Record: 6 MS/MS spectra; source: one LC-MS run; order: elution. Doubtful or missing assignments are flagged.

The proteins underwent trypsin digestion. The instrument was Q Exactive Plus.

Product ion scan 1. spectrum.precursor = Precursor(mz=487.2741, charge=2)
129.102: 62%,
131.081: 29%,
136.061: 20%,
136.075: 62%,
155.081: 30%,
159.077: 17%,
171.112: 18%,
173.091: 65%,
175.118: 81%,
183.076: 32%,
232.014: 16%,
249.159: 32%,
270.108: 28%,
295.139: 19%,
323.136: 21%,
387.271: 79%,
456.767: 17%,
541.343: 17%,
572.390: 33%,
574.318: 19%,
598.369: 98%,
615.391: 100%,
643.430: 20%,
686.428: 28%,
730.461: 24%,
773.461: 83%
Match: EASAGK(+43.01)LVR
Match confidence: 0.90
Identified fragments: 615.391 is y_5 | 598.369 is y_5-17 | 773.461 is y_7 | 175.118 is y_1 | 387.271 is y_3 | 173.091 is a_2 | 183.076 is b_2-18 | 131.081 is int(AS-28) | 270.108 is b_3-18 | 686.428 is y_6 | 159.077 is int(AS) | 541.343 is y_4-17

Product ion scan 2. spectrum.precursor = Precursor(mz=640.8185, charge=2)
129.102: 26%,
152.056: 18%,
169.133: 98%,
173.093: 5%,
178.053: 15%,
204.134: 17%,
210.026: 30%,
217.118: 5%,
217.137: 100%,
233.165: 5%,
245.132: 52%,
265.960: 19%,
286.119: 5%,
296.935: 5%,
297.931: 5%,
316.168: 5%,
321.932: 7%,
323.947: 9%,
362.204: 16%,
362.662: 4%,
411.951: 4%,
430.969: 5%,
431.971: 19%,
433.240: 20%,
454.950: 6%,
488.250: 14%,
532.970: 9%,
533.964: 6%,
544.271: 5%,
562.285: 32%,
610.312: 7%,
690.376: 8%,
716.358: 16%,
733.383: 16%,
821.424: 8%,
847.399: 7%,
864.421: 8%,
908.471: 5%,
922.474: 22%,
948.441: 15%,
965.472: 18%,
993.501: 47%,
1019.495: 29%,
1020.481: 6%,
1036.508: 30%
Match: LMATMK(+43.01)EASAGK
Match confidence: 0.90
Identified fragments: 217.137 is a_2 | 245.132 is b_2 | 562.285 is y_6 | 1036.508 is y_10 | 129.102 is y_1-18 | 433.240 is y_5 | 965.472 is y_9 | 204.134 is y_2 | 362.204 is y_4 | 716.358 is y_7-17 | 733.383 is y_7 | 948.441 is y_9-17 | 864.421 is y_8 | 847.399 is y_8-17 | 173.093 is int(AT) | 316.168 is b_3 | 544.271 is y_6-18

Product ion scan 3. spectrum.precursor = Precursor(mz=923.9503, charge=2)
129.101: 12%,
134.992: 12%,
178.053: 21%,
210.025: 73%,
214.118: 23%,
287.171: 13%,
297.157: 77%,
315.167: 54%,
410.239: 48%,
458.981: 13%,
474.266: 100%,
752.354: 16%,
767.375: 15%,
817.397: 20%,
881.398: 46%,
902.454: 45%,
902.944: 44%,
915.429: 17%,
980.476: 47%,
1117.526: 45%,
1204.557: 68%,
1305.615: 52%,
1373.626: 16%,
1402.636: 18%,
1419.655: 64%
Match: (+43.01)-GITINTSHVEYDTPTR
Match confidence: 0.80
Identified fragments: 474.266 is y_4 | 297.157 is b_3-18 | 1204.557 is y_10 | 1419.655 is y_12 | 315.167 is b_3 | 1305.615 is y_11 | 410.239 is b_4-18 | 980.476 is y_8 | 881.398 is y_7 | 1117.526 is y_9 | 214.118 is b_2 | 817.397 is y_14(2+) | 1402.636 is y_12-17 | 915.429 is precursor-17(2+) | 1373.626 is b_12 | 752.354 is y_6 | 287.171 is a_3

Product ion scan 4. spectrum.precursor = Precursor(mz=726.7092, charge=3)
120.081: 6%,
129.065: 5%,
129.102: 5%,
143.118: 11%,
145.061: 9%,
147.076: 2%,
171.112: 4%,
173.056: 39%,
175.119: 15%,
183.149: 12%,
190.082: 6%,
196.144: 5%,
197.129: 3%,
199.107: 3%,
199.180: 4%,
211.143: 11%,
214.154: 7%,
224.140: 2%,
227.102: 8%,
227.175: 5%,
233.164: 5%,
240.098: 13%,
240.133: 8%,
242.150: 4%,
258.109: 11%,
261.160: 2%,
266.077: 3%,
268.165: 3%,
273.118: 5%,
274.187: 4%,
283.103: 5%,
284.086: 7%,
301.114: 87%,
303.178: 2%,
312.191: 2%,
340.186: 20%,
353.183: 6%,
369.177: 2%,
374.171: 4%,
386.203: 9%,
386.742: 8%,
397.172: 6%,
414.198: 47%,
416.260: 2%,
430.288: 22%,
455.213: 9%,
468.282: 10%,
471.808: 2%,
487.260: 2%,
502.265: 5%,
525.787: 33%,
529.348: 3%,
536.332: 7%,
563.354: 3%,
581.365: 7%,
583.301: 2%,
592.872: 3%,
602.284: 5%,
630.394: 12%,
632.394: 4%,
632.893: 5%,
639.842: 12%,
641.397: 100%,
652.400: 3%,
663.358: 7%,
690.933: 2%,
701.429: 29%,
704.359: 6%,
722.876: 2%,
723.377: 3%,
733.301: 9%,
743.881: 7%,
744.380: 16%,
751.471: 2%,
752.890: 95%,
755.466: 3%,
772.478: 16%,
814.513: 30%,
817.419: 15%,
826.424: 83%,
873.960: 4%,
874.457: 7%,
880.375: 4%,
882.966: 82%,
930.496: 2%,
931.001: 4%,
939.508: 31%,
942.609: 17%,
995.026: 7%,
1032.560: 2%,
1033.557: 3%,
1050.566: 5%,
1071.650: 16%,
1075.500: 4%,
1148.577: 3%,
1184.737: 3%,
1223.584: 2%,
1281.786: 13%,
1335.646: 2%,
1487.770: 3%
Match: (+43.01)-EQIIFPEIDYDKVDRVR
Match confidence: 0.90
Identified fragments: 752.890 is y_12(2+) | 301.114 is b_2 | 826.424 is y_13(2+) | 882.966 is y_14(2+) | 414.198 is b_3 | 173.056 is b_1 | 525.787 is y_8(2+) | 939.508 is y_15(2+) | 430.288 is y_3 | 340.186 is int(PEI) | 772.478 is y_6 | 744.380 is y_12-17(2+) | 175.119 is y_1 | 639.842 is y_10(2+) | 733.301 is int(PEIDYD) | 145.061 is a_1 | 386.203 is a_3 | 455.213 is int(PEID) | 227.102 is int(PE) | 386.742 is y_6(2+) | 284.086 is b_2-17 | 874.457 is y_14-17(2+) | 995.026 is y_16-17(2+) | 214.154 is int(QI-28) | 743.881 is y_12-18(2+) | 120.081 is immonium F | 397.172 is b_3-17 | 704.359 is y_11(2+) | 273.118 is a_2 | 1050.566 is y_8 | 233.164 is int(IF-28) | 283.103 is b_2-18 | 227.175 is int(II) | 374.171 is int(FPE) | 199.180 is int(II-28) | 873.960 is y_14-18(2+) | 242.150 is int(QI) | 931.001 is y_15-17(2+) | 274.187 is y_2 | 1148.577 is y_9-17 | 199.107 is int(PE-28) | 1032.560 is y_8-18 | 261.160 is int(IF) | 583.301 is y_9(2+) | 930.496 is y_15-18(2+)

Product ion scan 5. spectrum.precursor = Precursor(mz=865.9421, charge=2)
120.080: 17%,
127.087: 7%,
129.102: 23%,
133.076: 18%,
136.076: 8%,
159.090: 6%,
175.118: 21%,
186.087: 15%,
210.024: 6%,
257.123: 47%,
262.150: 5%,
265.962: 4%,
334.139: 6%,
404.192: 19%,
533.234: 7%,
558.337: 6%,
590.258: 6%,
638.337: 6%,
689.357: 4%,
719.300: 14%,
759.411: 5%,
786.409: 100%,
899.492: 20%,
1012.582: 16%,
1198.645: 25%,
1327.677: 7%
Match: (+43.01)-AAAFEGELIPASQIDR
Match confidence: 0.90
Identified fragments: 786.409 is y_7 | 257.123 is b_3 | 1198.645 is y_11 | 175.118 is y_1 | 899.492 is y_8 | 404.192 is b_4 | 120.080 is immonium F | 1012.582 is y_9 | 186.087 is b_2 | 719.300 is b_7 | 533.234 is b_5 | 1327.677 is y_12 | 334.139 is int(FEG) | 590.258 is b_6 | 689.357 is y_6

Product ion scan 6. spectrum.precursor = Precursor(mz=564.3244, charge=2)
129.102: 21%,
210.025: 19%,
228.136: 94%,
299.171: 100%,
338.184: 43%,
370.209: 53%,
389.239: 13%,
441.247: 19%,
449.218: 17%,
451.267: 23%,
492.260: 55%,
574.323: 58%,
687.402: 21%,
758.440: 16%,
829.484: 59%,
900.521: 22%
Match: (+43.01)-ALAAALGQIEK
Match confidence: 0.90
Identified fragments: 299.171 is b_3 | 228.136 is b_2 | 829.484 is y_8 | 574.323 is y_5 | 370.209 is b_4 | 900.521 is y_9 | 687.402 is y_6 | 129.102 is y_1-18 | 441.247 is b_5 | 758.440 is y_7 | 389.239 is y_3